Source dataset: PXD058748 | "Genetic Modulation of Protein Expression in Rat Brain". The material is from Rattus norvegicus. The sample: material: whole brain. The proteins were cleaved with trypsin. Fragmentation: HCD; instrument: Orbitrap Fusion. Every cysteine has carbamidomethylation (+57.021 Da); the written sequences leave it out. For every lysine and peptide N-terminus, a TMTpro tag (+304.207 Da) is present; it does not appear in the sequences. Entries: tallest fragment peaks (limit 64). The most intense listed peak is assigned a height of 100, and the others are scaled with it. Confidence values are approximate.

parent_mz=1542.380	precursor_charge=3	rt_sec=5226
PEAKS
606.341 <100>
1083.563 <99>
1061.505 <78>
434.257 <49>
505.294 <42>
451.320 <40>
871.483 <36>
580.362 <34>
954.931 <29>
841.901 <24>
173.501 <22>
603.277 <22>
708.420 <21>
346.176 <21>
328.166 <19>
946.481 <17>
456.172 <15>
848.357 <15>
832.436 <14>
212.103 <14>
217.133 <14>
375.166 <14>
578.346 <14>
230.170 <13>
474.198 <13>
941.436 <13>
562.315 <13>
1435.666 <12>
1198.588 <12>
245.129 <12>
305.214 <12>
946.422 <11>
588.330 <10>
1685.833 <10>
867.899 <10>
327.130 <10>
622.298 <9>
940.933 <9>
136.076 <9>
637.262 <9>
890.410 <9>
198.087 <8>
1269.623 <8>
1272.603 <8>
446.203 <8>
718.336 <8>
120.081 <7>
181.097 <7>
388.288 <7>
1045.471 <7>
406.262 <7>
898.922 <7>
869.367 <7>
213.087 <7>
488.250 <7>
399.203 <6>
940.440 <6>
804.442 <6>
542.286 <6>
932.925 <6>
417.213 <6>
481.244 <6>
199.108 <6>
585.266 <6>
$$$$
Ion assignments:
ion	m/z
y1	451.32
y2	580.36
y3	708.42
y4	871.48
y6	1083.56
y6++	542.29
y7	1198.59
y8	1269.62
y12	1685.83
b1	434.26
b2	505.29
b3	606.34
b5	832.44
b6	946.48
b7	1061.51
b9	1272.60
b10	1435.67
b3-H2O	588.33
a1	406.26
a3	578.35
a5	804.44
int TP-H2O	181.10
int TP	199.11
int PN	212.10
int DP	213.09
int PF-CO	217.13
int PF	245.13
int NDP	327.13
int PTF-H2O	328.17
int PTF	346.18
int PNY	375.17
int PFTA	417.21
int PEND	456.17
int PFTAA	488.25
int PFTAAD	603.28
imm(F)	120.08
imm(Y)	136.08
whole tag	305.21
Assignment: EATPENDPNYFM[Oxidation]NEPTFYTSDGVPFTAADPDYQEK
Chance of being right: 0.90
Modified residues: oxidation on M12
Elemental formula: C194[13C]14H296N42[15N]4O71S
Monoisotopic mass: 4624.1037 Da
Bonds covered: 16 of 34
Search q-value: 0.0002
Protein match: Polyadenylate-binding protein-interacting protein 1 (Paip1, A0A0G2JVP5)
Taxon: Rattus norvegicus
Precursor neutral mass: 4624.118 Da